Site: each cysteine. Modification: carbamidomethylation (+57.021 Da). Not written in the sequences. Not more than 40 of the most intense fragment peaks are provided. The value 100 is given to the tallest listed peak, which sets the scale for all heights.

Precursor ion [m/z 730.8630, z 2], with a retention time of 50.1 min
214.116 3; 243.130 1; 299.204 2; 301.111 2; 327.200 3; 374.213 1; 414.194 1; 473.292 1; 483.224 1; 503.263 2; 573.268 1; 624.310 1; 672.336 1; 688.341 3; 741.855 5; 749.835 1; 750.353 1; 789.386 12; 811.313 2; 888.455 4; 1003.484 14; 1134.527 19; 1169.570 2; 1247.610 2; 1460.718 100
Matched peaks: b3 214.116, b4 327.200, y3 374.213, y4 503.263, b6 573.268, y11(2+) 624.310, b7 672.336, y6 688.341, y7 789.386, y8 888.455, y9 1003.484, y10 1134.527, y11 1247.610, precursor 1460.718
Assignment: GGVIMDVTNAEQAR (confident, 99%)
Modifications: none | Chemical formula: C59H101N19O22S | Calculated monoisotopic mass: 1459.7089 Da | Precursor mass error: +1.7 ppm | Intensity explained: 90% | Backbone bonds with an ion: 8 of 13 | From protein: Pyridoxal 5'-phosphate synthase subunit PdxS (pdxS, A0A1N5VP23) | Location: 25-38 | Observed mass: 1459.711 Da

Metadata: The sample derives from Cuniculiplasma divulgatum. Sample conditions: strain: S5 (JCM 30642T); material: cells; medium: modified DSMZ medium 88. The peptides result from digestion with trypsin.